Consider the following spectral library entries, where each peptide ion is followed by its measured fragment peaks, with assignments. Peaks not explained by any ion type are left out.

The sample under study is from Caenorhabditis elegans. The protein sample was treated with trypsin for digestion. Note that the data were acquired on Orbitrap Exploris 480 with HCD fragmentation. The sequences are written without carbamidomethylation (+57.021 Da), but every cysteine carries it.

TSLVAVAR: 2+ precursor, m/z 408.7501
	161.091 40 (a2)
	171.076 12 (b2-H2O)
	173.128 28 (int SL-CO)
	175.118 29 (y1)
	183.113 9 (int SL-H2O)
	185.165 21 (int LV-CO)
	189.087 33 (b2)
	201.122 67 (int SL)
	213.158 8 (int LV)
	284.158 26 (b3-H2O)
	302.170 9 (b3)
	345.222 30 (y3)
	416.259 84 (y4)
	515.327 100 (y5)
	628.410 56 (y6)
	715.446 17 (y7)
Certainty: almost certain

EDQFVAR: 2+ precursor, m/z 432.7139
	120.080 100 (imm. F)
	143.117 12 (int VA-CO)
	158.092 12 (y1-NH3)
	171.111 14 (int VA)
	175.118 69 (y1)
	227.065 30 (b2-H2O)
	229.128 10 (y2-NH3)
	244.092 24 (int DQ)
	246.155 91 (y2)
	345.223 76 (y3)
	355.123 52 (b3-H2O)
	492.290 91 (y4)
	603.320 35 (y5-NH3)
	620.348 32 (y5)
	735.374 14 (y6)
Certainty: almost certain

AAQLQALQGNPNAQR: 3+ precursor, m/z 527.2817
	143.081 35 (b2)
	175.119 15 (y1)
	271.139 34 (b3)
	293.157 51 (y5++)
	313.186 15 (int AQL)
	488.254 26 (y4)
	583.321 24 (b6)
	585.307 100 (y5)
	756.371 53 (y7)
	884.427 23 (y8)
Certainty: almost certain

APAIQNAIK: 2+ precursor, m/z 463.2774
	129.102 48 (y1-H2O)
	130.086 15 (y1-NH3)
	141.101 57 (a2)
	147.112 30 (y1)
	169.097 47 (b2)
	240.132 17 (b3)
	260.196 7 (y2)
	427.227 10 (int AIQN)
	427.756 100 (y8++)
	445.276 9 (y4)
	556.304 7 (y5-NH3)
	573.333 26 (y5)
	595.317 13 (b6)
	686.419 28 (y6)
	757.451 74 (y7)
	854.508 9 (y8)
Certainty: almost certain